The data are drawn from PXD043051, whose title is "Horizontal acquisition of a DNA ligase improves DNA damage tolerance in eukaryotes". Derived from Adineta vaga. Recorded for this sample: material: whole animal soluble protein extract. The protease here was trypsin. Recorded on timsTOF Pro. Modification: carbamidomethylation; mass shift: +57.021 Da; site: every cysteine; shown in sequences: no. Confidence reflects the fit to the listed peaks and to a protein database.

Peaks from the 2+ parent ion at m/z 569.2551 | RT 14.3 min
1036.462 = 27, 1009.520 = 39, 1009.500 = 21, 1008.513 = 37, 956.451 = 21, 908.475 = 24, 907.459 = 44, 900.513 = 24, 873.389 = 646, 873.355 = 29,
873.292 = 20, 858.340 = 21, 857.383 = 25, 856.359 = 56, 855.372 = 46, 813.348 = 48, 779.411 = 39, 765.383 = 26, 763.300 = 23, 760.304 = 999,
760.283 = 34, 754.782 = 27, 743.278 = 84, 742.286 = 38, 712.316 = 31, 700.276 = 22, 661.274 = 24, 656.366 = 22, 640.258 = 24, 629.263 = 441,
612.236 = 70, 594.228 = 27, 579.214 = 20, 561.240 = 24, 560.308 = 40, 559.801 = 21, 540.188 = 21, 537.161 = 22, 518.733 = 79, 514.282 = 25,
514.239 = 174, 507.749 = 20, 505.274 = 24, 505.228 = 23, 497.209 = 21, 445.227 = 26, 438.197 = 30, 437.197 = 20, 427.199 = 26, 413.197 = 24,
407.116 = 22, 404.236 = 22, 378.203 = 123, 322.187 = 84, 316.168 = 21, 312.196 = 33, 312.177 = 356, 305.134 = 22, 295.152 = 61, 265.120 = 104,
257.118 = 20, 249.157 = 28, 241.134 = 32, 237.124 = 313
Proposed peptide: TYIMDSDHR
Reliability: 0.99
PTMs: none
Mass error: +3.2 ppm
Matched intensity: 75%
Bond coverage: 7 of 8
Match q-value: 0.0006
Stretches of unproven order: H8-R9
Peak identities: a2 = 237.124, b2 = 265.120, y2-NH3 = 295.152, y2 = 312.177, b3 = 378.203, y3 = 427.199, y7(2+) = 437.197, y4-NH3 = 497.209, y4 = 514.239, y8(2+) = 518.733, y5-NH3 = 612.236, y5 = 629.263, y6-H2O = 742.286, y6-NH3 = 743.278, y6 = 760.304, y7-H2O = 855.372, y7-NH3 = 856.359, y7 = 873.389, y8 = 1036.462